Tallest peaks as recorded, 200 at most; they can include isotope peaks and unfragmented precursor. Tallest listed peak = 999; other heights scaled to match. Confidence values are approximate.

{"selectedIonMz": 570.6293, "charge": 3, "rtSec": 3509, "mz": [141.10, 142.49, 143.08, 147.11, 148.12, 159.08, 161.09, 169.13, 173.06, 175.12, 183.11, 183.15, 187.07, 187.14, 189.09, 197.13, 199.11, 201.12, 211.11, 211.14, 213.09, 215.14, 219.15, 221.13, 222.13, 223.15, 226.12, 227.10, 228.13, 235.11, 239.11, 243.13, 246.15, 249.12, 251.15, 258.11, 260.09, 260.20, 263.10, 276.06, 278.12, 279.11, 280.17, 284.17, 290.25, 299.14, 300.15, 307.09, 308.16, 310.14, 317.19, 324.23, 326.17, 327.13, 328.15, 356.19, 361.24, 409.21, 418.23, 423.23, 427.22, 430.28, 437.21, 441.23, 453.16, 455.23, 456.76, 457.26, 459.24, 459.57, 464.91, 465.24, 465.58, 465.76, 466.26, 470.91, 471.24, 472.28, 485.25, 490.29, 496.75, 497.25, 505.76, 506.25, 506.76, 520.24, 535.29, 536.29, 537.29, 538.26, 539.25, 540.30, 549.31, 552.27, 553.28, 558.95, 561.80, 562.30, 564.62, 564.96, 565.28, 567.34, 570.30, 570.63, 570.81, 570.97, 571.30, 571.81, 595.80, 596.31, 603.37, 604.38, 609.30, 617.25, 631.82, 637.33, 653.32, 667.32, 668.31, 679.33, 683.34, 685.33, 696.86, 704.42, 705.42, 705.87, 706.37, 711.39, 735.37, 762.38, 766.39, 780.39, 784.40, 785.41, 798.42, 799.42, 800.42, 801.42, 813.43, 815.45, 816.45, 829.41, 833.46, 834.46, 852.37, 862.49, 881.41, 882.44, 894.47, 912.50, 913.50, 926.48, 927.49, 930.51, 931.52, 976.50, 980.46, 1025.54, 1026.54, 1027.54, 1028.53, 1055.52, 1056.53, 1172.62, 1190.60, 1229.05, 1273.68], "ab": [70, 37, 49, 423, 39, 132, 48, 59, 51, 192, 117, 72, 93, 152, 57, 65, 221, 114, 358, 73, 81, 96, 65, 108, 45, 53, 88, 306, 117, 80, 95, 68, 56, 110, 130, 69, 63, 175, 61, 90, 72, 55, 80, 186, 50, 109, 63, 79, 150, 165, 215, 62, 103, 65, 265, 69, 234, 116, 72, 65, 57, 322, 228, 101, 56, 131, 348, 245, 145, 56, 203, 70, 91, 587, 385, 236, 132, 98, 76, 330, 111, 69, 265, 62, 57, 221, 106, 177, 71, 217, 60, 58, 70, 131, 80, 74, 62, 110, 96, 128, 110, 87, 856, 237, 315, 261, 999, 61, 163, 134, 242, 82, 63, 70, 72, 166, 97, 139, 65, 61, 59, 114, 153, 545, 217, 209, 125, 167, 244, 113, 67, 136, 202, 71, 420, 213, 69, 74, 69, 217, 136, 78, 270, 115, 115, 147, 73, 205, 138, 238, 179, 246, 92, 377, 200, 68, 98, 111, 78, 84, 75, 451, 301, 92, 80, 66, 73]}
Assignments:
a(2) 159.08
y(1) 175.12
b(2) 187.07
y(2) 246.15
y(5)²⁺ 284.17
b(3) 300.15
y(3) 317.19
y(7)²⁺ 356.19
internal AIHT 423.23
y(4) 430.28
b(4) 437.21
y(9)-NH3²⁺ 455.23
y(13)³⁺ 470.91
y(13)³⁺ M+1 471.24
internal HTFV 485.25
b(5)-H2O 520.24
b(5) 538.26
parent-H2O³⁺ 564.62
parent-NH3³⁺ 564.96
y(5) 567.34
parent³⁺ 570.63
parent³⁺ M+1 570.97
y(12)²⁺ 637.33
b(6)-H2O 667.32
b(6)-NH3 668.31
b(6) 685.33
y(13)-H2O²⁺ 696.86
y(13)²⁺ 705.87
y(13)²⁺ M+1 706.37
y(7) 711.39
b(7)-H2O 766.39
b(7) 784.40
y(8) 798.42
y(8) M+1 799.42
y(8) M+2 800.42
y(9) 926.48
y(9) M+1 927.49
y(10) 1025.54
y(10) M+1 1026.54
y(10) M+2 1027.54
y(11) 1172.62
y(12) 1273.68
Possible sequences:
#1 N[Deamidated]AIHTFVQSGSHLAAR (prob. 98%)
Modifications: deamidation on N1 | Elemental formula: C74H116N24O23 | Theoretical neutral mass: 1708.8645 Da | Precursor mass error: +0.9 ppm | Source protein: Catalase (CAT, P04040) | Position in protein: 507-522 | Organism: Homo sapiens | Measured neutral mass: 1708.866 Da | Stretches of unproven order: N1-A2, G10-S11

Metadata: Organism of origin: Homo sapiens. Experimental condition: material: retinal pigment epithelium, organelle-enriched fraction; clinical group: early AMD (Minnesota Grading System stage 2). Proteins were cut into peptides with trypsin. The mass spectrometer was Orbitrap Fusion Lumos.